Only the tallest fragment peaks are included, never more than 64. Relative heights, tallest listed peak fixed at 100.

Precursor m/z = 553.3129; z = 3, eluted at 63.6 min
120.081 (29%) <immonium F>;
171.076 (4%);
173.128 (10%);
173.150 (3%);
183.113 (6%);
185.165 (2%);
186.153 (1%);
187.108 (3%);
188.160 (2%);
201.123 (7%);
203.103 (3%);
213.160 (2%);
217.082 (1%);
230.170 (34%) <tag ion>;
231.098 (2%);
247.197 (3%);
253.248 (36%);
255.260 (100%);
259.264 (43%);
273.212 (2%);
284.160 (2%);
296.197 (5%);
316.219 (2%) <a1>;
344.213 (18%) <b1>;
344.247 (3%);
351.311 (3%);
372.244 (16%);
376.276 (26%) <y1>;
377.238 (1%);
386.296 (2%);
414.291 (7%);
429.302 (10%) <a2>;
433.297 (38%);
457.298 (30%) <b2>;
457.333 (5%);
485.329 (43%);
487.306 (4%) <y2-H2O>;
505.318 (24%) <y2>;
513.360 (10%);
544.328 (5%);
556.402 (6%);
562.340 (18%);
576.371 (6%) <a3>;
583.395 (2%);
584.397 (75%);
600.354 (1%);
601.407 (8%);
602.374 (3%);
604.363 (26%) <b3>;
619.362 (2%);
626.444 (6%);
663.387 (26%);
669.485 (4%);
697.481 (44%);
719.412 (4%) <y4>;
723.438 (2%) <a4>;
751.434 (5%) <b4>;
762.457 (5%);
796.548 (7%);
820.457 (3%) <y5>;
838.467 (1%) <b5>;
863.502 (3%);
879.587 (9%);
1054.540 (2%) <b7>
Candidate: (tmt)-NLFFSTDVEK(tmt) (99%)
Modifications: a TMT 6/10/11-plex tag on the N-terminus and a TMT 6/10/11-plex tag on K10; Calculated monoisotopic mass: 1656.9129 Da; Precursor mass error: +2.4 ppm; Backbone bonds with an ion: 9 of 9; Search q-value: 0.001; Order not shown by the fragments: none

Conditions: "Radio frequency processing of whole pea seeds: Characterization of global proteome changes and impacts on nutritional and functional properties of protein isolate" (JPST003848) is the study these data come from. Sample origin: Lathyrus oleraceus subsp. oleraceus. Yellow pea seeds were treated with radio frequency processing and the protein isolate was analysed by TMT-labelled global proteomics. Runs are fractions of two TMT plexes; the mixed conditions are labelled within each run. Experimental condition: material: seed protein isolate. Digestion protease: trypsin. Acquisition instrument: Q Exactive.